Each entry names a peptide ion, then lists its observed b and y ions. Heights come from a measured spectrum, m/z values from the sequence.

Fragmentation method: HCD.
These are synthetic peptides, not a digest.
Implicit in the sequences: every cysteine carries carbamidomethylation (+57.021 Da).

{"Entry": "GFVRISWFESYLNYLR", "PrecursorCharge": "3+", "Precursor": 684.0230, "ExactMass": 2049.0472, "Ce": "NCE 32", "mz_values": [175.119, 205.097, 288.203, 421.232, 423.735, 451.266, 460.267, 497.269, 561.790, 565.309, 573.351, 605.306, 660.383, 678.393, 841.457, 846.462, 873.952, 923.486, 928.489, 993.531, 1057.531, 1122.573, 1204.600, 1209.605, 1372.668], "intensity_values": [19, 5, 8, 5, 4, 21, 9, 2, 3, 79, 7, 2, 24, 100, 50, 63, 4, 6, 77, 36, 39, 22, 7, 21, 10], "label": ["y1", "b2", "y2", "y6²⁺", "b7²⁺", "y3", "b4", "b8²⁺", "b9²⁺", "y4", "b5", "b10²⁺", "b6", "y5", "y6", "b7", "y13²⁺", "y14²⁺", "y7", "b8", "y8", "b9", "y9", "b10", "b11"]}

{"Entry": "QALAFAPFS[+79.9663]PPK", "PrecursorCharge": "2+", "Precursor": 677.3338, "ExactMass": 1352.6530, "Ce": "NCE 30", "mz_values": [147.113, 200.103, 244.166, 313.187, 341.218, 376.673, 384.224, 752.338, 823.375, 970.443, 1041.480, 1154.565], "intensity_values": [20, 57, 12, 72, 100, 15, 13, 81, 43, 43, 40, 18], "label": ["y1", "b2", "y2", "b3", "y3", "y6²⁺", "b4", "y6", "y7", "y8", "y9", "y10"]}

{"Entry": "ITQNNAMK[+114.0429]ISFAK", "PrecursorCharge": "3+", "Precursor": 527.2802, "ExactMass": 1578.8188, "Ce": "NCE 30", "mz_values": [147.113, 183.113, 215.139, 218.150, 365.218, 404.240, 452.250, 469.760, 505.279, 565.334, 571.283, 619.322, 681.845, 683.351, 733.875, 807.472, 938.513, 1009.550, 1015.499, 1123.593, 1237.636], "intensity_values": [42, 4, 42, 36, 23, 8, 100, 15, 8, 87, 13, 22, 8, 21, 86, 66, 61, 24, 8, 19, 31], "label": ["y1", "y3²⁺", "b2", "y2", "y3", "y6²⁺", "y4", "y7²⁺", "y8²⁺", "y5", "b5", "y10²⁺", "b11²⁺", "y11²⁺", "y12²⁺", "y6", "y7", "y8", "b8", "y9", "y10"]}

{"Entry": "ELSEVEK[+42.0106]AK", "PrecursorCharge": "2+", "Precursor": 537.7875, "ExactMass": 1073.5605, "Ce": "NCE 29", "mz_values": [147.113, 218.150, 243.134, 308.687, 388.255, 416.724, 517.298, 616.366, 745.409, 832.441], "intensity_values": [27, 14, 17, 3, 28, 4, 61, 70, 27, 100], "label": ["y1", "y2", "b2", "y5²⁺", "y3", "y7²⁺", "y4", "y5", "y6", "y7"]}

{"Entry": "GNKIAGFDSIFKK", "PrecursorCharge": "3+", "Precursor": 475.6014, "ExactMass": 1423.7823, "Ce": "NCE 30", "mz_values": [147.113, 211.642, 268.184, 275.208, 300.167, 311.700, 369.213, 402.206, 413.251, 422.276, 442.747, 471.258, 484.288, 506.777, 535.360, 541.309, 563.319, 622.392, 627.366, 684.388, 688.378, 737.419, 803.405, 884.488, 890.437, 941.509, 1012.546, 1125.630], "intensity_values": [24, 2, 5, 26, 41, 33, 17, 3, 36, 76, 24, 53, 21, 98, 28, 27, 100, 65, 3, 12, 15, 84, 9, 18, 13, 78, 46, 7], "label": ["y1", "y3²⁺", "y4²⁺", "y2", "b3", "y5²⁺", "y6²⁺", "b8²⁺", "b4", "y3", "y7²⁺", "y8²⁺", "b5", "y9²⁺", "y4", "b6", "y10²⁺", "y5", "y11²⁺", "y12²⁺", "b7", "y6", "b8", "y7", "b9", "y8", "y9", "y10"]}

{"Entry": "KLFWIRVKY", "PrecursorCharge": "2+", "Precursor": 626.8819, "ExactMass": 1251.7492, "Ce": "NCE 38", "mz_values": [182.081, 242.186, 310.176, 389.255, 506.292, 536.345, 565.346, 575.334, 678.430, 844.519, 864.509, 943.588, 1011.577, 1124.661], "intensity_values": [10, 7, 10, 5, 2, 1, 14, 5, 21, 4, 48, 11, 100, 53], "label": ["y1", "b2", "y2", "b3", "y7²⁺", "b8²⁺", "y4", "b4", "y5", "b6", "y6", "b7", "y7", "y8"]}

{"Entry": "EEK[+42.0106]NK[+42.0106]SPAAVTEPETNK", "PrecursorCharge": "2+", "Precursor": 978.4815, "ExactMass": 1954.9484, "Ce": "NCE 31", "mz_values": [261.156, 362.203, 429.198, 543.241, 588.299, 713.346, 717.341, 800.378, 818.389, 917.457, 988.495, 1059.532, 1138.574, 1156.584, 1243.616, 1413.722, 1527.765], "intensity_values": [8, 14, 13, 4, 100, 8, 10, 7, 31, 16, 13, 2, 4, 69, 32, 8, 3], "label": ["y2", "y3", "b3", "b4", "y5", "b5", "y6", "b6", "y7", "y8", "y9", "y10", "b10", "y11", "y12", "y13", "y14"]}

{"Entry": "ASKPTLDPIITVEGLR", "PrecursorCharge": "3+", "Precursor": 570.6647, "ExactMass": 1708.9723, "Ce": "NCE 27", "mz_values": [159.076, 175.119, 287.171, 288.203, 337.695, 345.224, 357.195, 394.237, 405.721, 462.263, 474.267, 499.306, 518.805, 569.329, 573.336, 598.356, 674.383, 712.411, 713.383, 787.467, 810.436, 900.551, 923.520, 997.604, 1036.604, 1137.651], "intensity_values": [2, 3, 5, 1, 5, 19, 6, 9, 35, 7, 42, 13, 4, 5, 38, 5, 100, 1, 47, 81, 15, 5, 54, 4, 6, 2], "label": ["b2", "y1", "b3", "y2", "y6²⁺", "y3", "b7²⁺", "y7²⁺", "b8²⁺", "b9²⁺", "y4", "y9²⁺", "b10²⁺", "b11²⁺", "y5", "b6", "y6", "y13²⁺", "b7", "y7", "b8", "y8", "b9", "y9", "b10", "b11"]}

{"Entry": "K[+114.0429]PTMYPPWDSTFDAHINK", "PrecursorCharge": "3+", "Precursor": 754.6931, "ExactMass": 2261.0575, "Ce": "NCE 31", "mz_values": [147.113, 261.156, 340.198, 374.240, 416.705, 422.719, 441.246, 465.231, 511.299, 516.759, 558.271, 572.286, 574.273, 582.336, 615.784, 659.300, 697.363, 715.839, 735.349, 764.365, 832.402, 844.431, 876.390, 929.455, 945.479, 1032.511, 1115.534, 1147.538, 1333.617, 1430.670, 1527.723], "intensity_values": [9, 21, 9, 11, 22, 6, 4, 17, 11, 5, 4, 20, 4, 20, 3, 8, 19, 7, 100, 42, 15, 26, 8, 5, 15, 25, 4, 28, 6, 11, 4], "label": ["y1", "y2", "b2", "y3", "b6²⁺", "y7²⁺", "b3", "b7²⁺", "y4", "y9²⁺", "b8²⁺", "b4", "y10²⁺", "y5", "b9²⁺", "b10²⁺", "y6", "y12²⁺", "b5", "y13²⁺", "b6", "y7", "b14²⁺", "b7", "y8", "y9", "b8", "y10", "y11", "y12", "y13"]}

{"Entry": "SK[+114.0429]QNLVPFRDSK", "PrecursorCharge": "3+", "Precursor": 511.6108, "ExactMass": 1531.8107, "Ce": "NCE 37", "mz_values": [147.113, 234.145, 330.177, 349.172, 375.201, 458.236, 505.273, 572.279, 652.341, 685.363, 749.394, 784.431, 848.462, 961.547, 1075.589], "intensity_values": [5, 9, 3, 2, 8, 4, 2, 15, 7, 14, 100, 2, 7, 1, 2], "label": ["y1", "y2", "b2", "y3", "y6²⁺", "b3", "y4", "b4", "y5", "b5", "y6", "b6", "y7", "y8", "y9"]}

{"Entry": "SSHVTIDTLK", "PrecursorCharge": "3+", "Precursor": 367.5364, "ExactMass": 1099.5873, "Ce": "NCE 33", "mz_values": [147.113, 156.569, 175.071, 256.627, 260.197, 312.130, 361.245, 411.199, 463.769, 476.271, 512.246, 589.356, 625.330, 690.403, 740.357, 789.472], "intensity_values": [100, 1, 8, 8, 56, 98, 45, 54, 5, 82, 60, 12, 2, 12, 2, 9], "label": ["y1", "b3²⁺", "b2", "b5²⁺", "y2", "b3", "y3", "b4", "y8²⁺", "y4", "b5", "y5", "b6", "y6", "b7", "y7"]}

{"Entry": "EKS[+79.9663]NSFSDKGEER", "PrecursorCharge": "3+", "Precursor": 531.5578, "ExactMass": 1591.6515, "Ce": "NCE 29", "mz_values": [175.119, 245.616, 258.145, 304.162, 309.664, 367.177, 410.693, 433.204, 484.228, 490.226, 527.744, 584.765, 618.321, 668.264, 733.348, 820.380, 967.448], "intensity_values": [15, 3, 10, 42, 36, 11, 31, 5, 22, 100, 32, 27, 19, 28, 19, 25, 6], "label": ["y1", "y4²⁺", "b2", "y2", "y5²⁺", "y6²⁺", "y7²⁺", "y3", "y8²⁺", "y4", "y9²⁺", "y10²⁺", "y5", "y11²⁺", "y6", "y7", "y8"]}

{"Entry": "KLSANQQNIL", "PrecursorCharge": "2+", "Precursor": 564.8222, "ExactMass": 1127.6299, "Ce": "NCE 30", "mz_values": [132.102, 242.186, 245.186, 321.682, 329.218, 385.711, 400.255, 442.733, 487.287, 499.275, 514.298, 642.357, 770.416, 884.458, 997.543], "intensity_values": [15, 13, 17, 14, 7, 17, 9, 53, 1, 32, 9, 19, 30, 100, 13], "label": ["y1", "b2", "y2", "b6²⁺", "b3", "b7²⁺", "b4", "b8²⁺", "y4", "b9²⁺", "b5", "b6", "b7", "b8", "b9"]}

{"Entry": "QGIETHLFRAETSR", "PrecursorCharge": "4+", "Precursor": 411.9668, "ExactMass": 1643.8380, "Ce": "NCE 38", "mz_values": [175.119, 262.151, 360.193, 363.199, 372.868, 406.551, 433.728, 490.270, 492.241, 558.799, 563.278, 609.323, 673.844], "intensity_values": [17, 4, 6, 15, 31, 5, 52, 100, 7, 29, 19, 17, 18], "label": ["y1", "y2", "y6²⁺", "y3", "y9³⁺", "y10³⁺", "y7²⁺", "y8²⁺", "y4", "y9²⁺", "y5", "y10²⁺", "y11²⁺"]}